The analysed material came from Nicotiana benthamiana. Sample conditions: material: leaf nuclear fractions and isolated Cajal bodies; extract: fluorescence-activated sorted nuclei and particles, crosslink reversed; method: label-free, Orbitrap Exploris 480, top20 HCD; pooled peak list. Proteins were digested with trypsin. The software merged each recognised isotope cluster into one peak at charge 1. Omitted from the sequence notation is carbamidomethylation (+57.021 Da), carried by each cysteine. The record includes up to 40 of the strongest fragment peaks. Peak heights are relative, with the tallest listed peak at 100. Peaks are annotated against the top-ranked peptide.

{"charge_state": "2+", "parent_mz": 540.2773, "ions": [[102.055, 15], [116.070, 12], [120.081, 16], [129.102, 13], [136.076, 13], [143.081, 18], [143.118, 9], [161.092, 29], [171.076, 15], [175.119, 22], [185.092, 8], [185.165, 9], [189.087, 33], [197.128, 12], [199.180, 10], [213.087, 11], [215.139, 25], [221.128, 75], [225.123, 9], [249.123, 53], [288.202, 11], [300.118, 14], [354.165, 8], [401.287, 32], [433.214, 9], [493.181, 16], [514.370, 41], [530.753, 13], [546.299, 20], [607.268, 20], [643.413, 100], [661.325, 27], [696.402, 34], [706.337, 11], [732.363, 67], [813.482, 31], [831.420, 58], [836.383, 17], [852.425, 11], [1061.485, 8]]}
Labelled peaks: 221.13 a2 | 732.36 y7 | 249.12 b2 | 661.33 y6 | 175.12 y1 | 546.30 y5 | 120.08 imm F | 433.21 y4
Possible identities:
1. TFVADINSGR - 0.99
Error: -0.6 ppm; Intensity explained: 30%; Order not shown by the fragments: T1-F2, N7-G9